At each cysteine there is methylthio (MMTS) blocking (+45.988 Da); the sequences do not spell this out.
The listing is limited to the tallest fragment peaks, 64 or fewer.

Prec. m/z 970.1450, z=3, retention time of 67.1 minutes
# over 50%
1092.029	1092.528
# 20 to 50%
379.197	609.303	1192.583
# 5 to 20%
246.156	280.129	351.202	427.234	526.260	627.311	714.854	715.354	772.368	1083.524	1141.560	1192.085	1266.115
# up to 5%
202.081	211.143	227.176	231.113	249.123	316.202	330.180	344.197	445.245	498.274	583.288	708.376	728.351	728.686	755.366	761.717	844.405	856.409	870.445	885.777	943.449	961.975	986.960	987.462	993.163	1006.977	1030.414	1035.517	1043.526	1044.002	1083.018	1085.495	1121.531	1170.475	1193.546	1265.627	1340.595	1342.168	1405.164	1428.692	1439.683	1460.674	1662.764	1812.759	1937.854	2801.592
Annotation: y2 +AR 246.156, y7 844.405, y12 1428.692, y12²⁺ 714.854, y13²⁺ +D 772.368, y16²⁺ +NID 943.449, y17²⁺ +S 986.960, y19²⁺ +PL 1092.029, y20²⁺ +V 1141.560, y21²⁺ +T 1192.085, y22²⁺ +F 1265.627, b3 +(pyro)-QAP 280.129, b4 +V 379.197, b5 +F 526.260, b6 +T 627.311, y19-H2O²⁺ 1083.018, y19-NH3²⁺ 1083.524, b6-H2O 609.303, b7-H2O 708.376, a4 351.202, a5 498.274, int(SN) 202.081, int(PL) 211.143, int(FT-H2O) 231.113, int(FT) 249.123, int(PVF) 344.197, int(PVFT) 445.245, y12²⁺ iso1 715.354, y17²⁺ iso1 987.462, y19²⁺ iso1 1092.528, y21²⁺ iso1 1192.583
Sequence: (pyro)-QAPVFTVPLSNIDDLREGENAHFEAR - 90%
Elemental formula: C128H194N36O42; Precursor error: -0.7 ppm; Share of listed intensity explained: 83%; Bonds covered: 11 of 25; Residues the ladder does not order: Q1-P3, P8-L9, N11-D13, L15-E19, N20-E24, A25-R26

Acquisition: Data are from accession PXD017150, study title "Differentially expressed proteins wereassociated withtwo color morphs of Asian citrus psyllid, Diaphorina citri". This one is from Diaphorina citri. Proteins were subjected to digestion with trypsin. Measurements were performed with Q Exactive as the instrument.